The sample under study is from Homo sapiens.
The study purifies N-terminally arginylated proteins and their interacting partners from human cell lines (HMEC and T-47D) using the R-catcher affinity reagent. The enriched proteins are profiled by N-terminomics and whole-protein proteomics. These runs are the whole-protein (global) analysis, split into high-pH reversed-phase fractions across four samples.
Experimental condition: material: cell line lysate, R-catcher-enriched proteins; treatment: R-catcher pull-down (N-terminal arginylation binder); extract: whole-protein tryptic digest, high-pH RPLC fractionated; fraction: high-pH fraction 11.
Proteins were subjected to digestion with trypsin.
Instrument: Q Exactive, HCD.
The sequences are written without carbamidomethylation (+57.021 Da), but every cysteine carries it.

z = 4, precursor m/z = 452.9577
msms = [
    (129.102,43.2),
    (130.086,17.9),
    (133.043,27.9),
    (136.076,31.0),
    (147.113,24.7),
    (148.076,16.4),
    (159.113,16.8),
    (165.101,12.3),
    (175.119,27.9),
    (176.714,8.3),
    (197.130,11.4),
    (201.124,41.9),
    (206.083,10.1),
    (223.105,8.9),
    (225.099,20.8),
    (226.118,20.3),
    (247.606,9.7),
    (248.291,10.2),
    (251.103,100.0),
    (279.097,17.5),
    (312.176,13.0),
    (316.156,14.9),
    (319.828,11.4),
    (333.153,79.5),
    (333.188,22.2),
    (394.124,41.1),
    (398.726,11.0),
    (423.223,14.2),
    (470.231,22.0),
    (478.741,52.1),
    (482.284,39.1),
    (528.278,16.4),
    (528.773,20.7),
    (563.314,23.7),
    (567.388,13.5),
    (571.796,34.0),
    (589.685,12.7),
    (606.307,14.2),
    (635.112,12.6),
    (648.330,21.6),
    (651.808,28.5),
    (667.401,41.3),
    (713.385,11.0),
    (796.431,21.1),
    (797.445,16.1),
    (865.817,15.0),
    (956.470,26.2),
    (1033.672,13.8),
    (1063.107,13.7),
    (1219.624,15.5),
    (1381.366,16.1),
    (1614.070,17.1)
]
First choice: DYDLCSVCEGKGLHR (99%)
Theoretical neutral mass: 1807.7982 Da; Precursor mass error: +2.0 ppm; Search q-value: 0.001; Protein's organism: Homo sapiens; Neutral mass: 1807.802 Da; Specificity: one end was not made by the enzyme
Matched peaks: 175.119 -> y1, 312.176 -> y2, 482.284 -> y4, 667.401 -> y6, 796.431 -> y7, 398.726 -> y7^2, 956.470 -> y8, 478.741 -> y8^2, 528.278 -> y9^2, 571.796 -> y10^2, 651.808 -> y11^2, 279.097 -> b2, 394.124 -> b3, 470.231 -> y8-NH3^2, 251.103 -> a2, 133.043 -> C(cam) immonium, 136.076 -> Y immonium